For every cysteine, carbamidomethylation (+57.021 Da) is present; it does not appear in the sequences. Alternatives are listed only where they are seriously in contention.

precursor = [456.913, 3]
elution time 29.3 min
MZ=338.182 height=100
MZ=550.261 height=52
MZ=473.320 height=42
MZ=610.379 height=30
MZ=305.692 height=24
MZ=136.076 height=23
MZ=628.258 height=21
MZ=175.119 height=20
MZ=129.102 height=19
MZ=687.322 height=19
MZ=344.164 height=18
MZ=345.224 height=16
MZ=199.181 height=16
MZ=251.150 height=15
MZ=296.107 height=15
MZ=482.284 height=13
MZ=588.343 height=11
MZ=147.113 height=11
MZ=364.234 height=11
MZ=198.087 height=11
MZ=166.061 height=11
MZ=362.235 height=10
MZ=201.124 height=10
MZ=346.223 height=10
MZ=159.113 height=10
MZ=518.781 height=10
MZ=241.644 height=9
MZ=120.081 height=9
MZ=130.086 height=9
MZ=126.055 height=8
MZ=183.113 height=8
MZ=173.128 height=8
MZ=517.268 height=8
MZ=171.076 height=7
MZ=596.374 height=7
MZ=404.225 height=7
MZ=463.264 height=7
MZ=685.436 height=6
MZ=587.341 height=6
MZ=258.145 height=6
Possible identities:
#1 QSVESDIHGLRK - very likely
Modified residues: none
Elemental formula: C57H97N19O20
Calculated mass: 1367.7157 Da
Explained intensity: 30%
Bonds covered: 5 of 11
Organism: Mus musculus
What each peak is:
y1-H2O	129.102
y1-NH3	130.086
y1	147.113
b2-H2O	198.087
y5^2	305.692
y6^2	362.235
y8^2	463.264
y4	473.320
y9-H2O^2	518.781
y5	610.379
b6-H2O	628.258

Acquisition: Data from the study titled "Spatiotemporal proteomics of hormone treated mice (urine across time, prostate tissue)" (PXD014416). Source organism: Mus musculus. Experimental condition: material: prostate; treatment: untreated; time: 8 weeks. Proteins were cut into peptides with trypsin. Fragment spectra were generated by HCD and measured on Q Exactive.